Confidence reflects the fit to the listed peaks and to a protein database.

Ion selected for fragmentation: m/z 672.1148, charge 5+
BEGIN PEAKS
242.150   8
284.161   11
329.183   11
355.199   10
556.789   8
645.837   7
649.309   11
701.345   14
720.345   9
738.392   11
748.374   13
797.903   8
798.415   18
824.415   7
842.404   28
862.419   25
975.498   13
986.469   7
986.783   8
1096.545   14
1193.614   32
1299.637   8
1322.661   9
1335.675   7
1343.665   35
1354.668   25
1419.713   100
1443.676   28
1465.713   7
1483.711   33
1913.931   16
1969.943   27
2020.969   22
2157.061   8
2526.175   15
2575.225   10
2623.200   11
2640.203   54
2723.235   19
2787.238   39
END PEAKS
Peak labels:
m/z 649.31: y5
m/z 748.37: y6 +V
m/z 862.42: y7 +N
m/z 975.50: y8 +L
m/z 556.79: y9++ +H
m/z 1354.67: y12 +GGQ
m/z 1483.71: y13 +E
m/z 842.40: y15++ +SI
m/z 2020.97: y18 +HEA
m/z 2640.20: y23
m/z 2787.24: y24 +M[Oxidation]
m/z 986.47: y26+++ +GL
m/z 329.18: b3 +TNL
m/z 1419.71: y13-CH4SO
m/z 1465.71: y13-H2O
m/z 2623.20: y23-NH3
m/z 2723.24: y24-CH4SO
m/z 242.15: LAG internal
Candidate peptides:
#1 TNLAGLM[Oxidation]DGYFHHEASIEGGQHLNVNVM[Oxidation]NR - probable, 90%
Monoisotopic mass: 3355.5462 Da
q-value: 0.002

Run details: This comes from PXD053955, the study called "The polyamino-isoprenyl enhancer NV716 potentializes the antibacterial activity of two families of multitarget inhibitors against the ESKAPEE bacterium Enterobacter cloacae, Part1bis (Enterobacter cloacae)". Sample origin: Enterobacter cloacae. Sample conditions: strain: ATCC 23355; material: cell lysate; extract: streptavidin enrichment of click-labelled proteins. Enzyme: trypsin. Mass spectrometer used: Q Exactive Plus. Fragment m/z values are singly charged equivalents where a charge could be assigned, and as recorded otherwise.